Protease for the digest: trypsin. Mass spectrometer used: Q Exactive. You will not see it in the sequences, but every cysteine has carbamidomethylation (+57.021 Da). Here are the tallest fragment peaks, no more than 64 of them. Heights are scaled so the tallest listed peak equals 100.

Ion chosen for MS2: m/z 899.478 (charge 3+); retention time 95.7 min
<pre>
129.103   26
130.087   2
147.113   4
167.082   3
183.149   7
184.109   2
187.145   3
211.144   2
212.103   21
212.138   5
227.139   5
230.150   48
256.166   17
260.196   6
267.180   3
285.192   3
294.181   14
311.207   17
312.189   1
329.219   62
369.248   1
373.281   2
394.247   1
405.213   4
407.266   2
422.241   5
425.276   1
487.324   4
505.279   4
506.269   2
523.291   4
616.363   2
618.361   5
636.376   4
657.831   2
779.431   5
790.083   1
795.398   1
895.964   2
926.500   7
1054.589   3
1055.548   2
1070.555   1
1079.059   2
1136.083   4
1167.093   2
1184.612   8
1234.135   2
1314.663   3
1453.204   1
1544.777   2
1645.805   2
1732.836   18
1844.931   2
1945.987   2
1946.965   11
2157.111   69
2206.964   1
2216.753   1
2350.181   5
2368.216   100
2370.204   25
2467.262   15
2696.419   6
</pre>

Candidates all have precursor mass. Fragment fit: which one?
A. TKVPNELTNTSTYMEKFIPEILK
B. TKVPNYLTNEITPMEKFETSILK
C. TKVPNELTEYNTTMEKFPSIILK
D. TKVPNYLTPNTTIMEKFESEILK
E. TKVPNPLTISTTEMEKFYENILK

TKVPNPLTISTTEMEKFYENILK (E).

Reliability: 99%
Fragment matches: 129.10 [y1-H2O]; 130.09 [y1-NH3]; 147.11 [y1]; 183.15 [int(PL-CO)]; 184.11 [int(PN-CO)]; 187.15 [y3(2+)]; 211.14 [int(PL)]; 212.10 [int(PN)]; 212.14 [b2-H2O]; 230.15 [b2]; 260.20 [y2]; 311.21 [b3-H2O]; 312.19 [b3-NH3]; 329.22 [b3]; 373.28 [y3]; 405.21 [int(EKF)]; 422.24 [int(PNPL)]; 425.28 [int(PLTI)]; 487.32 [y4]; 523.29 [b5-NH3]; 616.36 [y5]; 618.36 [b12-H2O(2+)]; 657.83 [y10(2+)]; 779.43 [y6]; 926.50 [y7]; 1054.59 [y8]; 1070.56 [y18-NH3(2+)]; 1079.06 [y18(2+)]; 1136.08 [y19(2+)]; 1184.61 [y20(2+)]; 1234.14 [y21(2+)]; 1314.66 [y10]; 1544.78 [y12]; 1645.81 [y13]; 1732.84 [y14]; 1946.97 [y16]; 2157.11 [y18]; 2350.18 [y20-H2O]; 2368.22 [y20]; 2467.26 [y21]; 2696.42 [parent]